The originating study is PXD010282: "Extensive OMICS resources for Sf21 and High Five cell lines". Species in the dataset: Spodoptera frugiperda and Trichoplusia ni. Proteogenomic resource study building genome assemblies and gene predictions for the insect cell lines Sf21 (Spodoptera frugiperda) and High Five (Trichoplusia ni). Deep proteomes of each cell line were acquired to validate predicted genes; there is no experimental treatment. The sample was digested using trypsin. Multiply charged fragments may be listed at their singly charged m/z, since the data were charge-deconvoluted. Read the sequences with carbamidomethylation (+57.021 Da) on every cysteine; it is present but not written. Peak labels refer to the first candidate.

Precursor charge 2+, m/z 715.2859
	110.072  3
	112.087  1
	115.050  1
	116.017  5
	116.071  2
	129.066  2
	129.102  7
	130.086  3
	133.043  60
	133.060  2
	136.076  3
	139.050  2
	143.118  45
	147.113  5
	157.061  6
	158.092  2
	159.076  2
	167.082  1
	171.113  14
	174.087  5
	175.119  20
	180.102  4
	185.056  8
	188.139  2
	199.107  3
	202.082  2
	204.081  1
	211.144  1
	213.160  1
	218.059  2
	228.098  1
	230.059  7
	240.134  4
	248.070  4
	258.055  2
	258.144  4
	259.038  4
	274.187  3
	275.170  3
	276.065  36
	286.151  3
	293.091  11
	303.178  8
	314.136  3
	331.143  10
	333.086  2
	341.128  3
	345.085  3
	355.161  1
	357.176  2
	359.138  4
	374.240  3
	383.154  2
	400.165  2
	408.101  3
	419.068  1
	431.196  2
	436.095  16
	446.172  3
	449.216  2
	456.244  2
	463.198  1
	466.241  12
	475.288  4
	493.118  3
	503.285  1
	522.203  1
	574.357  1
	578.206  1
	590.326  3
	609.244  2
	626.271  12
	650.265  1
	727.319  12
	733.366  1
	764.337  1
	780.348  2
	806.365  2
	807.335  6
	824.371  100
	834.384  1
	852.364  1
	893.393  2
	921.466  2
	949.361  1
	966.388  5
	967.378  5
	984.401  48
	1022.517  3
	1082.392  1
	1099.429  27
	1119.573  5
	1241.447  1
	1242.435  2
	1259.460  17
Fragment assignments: 112.087 imm R-NH3 | 133.043 imm C(cam) | 136.076 imm Y | 143.118 a2 | 158.092 y1-NH3 | 171.113 b2 | 175.119 y1 | 199.107 internal PT | 248.070 internal CD-CO | 276.065 internal CD | 286.151 y2-NH3 | 303.178 y2 | 331.143 b3 | 341.128 internal CPT-H2O | 355.161 y5-H2O²⁺ | 359.138 internal CPT | 436.095 internal CDC | 446.172 b4 | 449.216 y3-NH3 | 466.241 y3 | 522.203 internal PTCY | 609.244 y4-NH3 | 626.271 y4 | 650.265 internal PTCYQ | 727.319 y5 | 806.365 y6-H2O | 824.371 y6 | 966.388 y7-H2O | 967.378 y7-NH3 | 984.401 y7 | 1099.429 y8 | 1241.447 y9-H2O | 1242.435 y9-NH3 | 1259.460 y9
Proposed peptide: GICDCPTCYQR
Confidence: 0.99
Modifications: only the fixed ones
Chemical formula: C56H88N18O20S3
Monoisotopic mass: 1428.5584 Da
Intensity explained: 74%
Measured neutral mass: 1428.557 Da
Stretches of unproven order: G1-I2